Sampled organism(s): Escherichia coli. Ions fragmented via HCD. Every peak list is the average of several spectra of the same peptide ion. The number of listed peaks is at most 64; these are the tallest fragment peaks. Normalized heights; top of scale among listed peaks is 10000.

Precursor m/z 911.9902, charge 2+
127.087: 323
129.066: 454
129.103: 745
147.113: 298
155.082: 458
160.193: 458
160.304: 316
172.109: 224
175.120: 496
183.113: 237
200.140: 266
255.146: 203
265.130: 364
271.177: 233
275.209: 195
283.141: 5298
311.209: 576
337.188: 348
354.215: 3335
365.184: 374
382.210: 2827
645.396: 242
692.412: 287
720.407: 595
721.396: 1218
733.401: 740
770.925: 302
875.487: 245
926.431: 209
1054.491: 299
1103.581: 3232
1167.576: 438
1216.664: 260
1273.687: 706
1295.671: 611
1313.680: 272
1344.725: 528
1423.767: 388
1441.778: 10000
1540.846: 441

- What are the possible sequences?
  GPQVPAGLPMTEEQLKK
Reliability: almost certain

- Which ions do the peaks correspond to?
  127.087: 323 a2
129.066: 454 int(AG)
129.103: 745 y1-H2O
147.113: 298 y1
155.082: 458 b2
160.193: 458 n/a
160.304: 316 n/a
172.109: 224 n/a
175.120: 496 n/a
183.113: 237 n/a
200.140: 266 n/a
255.146: 203 a3
265.130: 364 b3-H2O
271.177: 233 n/a
275.209: 195 y2
283.141: 5298 b3
311.209: 576 n/a
337.188: 348 n/a
354.215: 3335 a4
365.184: 374 b4-NH3
382.210: 2827 b4
645.396: 242 y5
692.412: 287 a8
720.407: 595 b8
721.396: 1218 y13^2
733.401: 740 n/a
770.925: 302 y14^2
875.487: 245 y7
926.431: 209 n/a
1054.491: 299 n/a
1103.581: 3232 y9
1167.576: 438 n/a
1216.664: 260 y10
1273.687: 706 y11
1295.671: 611 n/a
1313.680: 272 n/a
1344.725: 528 y12
1423.767: 388 y13-H2O
1441.778: 10000 y13
1540.846: 441 y14